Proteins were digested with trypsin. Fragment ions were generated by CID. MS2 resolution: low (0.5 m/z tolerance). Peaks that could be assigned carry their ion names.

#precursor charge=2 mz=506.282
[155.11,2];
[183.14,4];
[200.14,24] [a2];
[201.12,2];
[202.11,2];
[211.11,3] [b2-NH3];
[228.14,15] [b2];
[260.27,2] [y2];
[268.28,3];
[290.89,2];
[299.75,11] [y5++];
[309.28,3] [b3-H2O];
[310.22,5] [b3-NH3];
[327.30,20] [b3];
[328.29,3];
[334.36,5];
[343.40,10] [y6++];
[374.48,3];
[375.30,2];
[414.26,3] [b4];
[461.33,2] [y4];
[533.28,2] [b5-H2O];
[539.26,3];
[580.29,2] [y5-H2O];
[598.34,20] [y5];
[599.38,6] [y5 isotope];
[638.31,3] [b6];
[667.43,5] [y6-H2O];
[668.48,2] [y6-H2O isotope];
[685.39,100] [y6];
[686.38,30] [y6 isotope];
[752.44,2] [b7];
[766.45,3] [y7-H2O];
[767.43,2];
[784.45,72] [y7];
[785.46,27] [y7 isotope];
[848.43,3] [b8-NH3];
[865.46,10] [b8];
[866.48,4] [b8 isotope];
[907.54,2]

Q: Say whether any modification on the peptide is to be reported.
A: None.

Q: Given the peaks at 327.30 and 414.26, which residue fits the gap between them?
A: Here the gap is 86.96, a match for serine (S) with its residue mass of 87.03.

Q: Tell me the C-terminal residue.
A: The residue is lysine (K).

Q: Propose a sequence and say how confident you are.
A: NLVSHSNIK
Certainty: confident, 99%
Not ruled out: nothing close

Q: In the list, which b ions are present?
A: b2, b3, b4, b6, b7 and b8.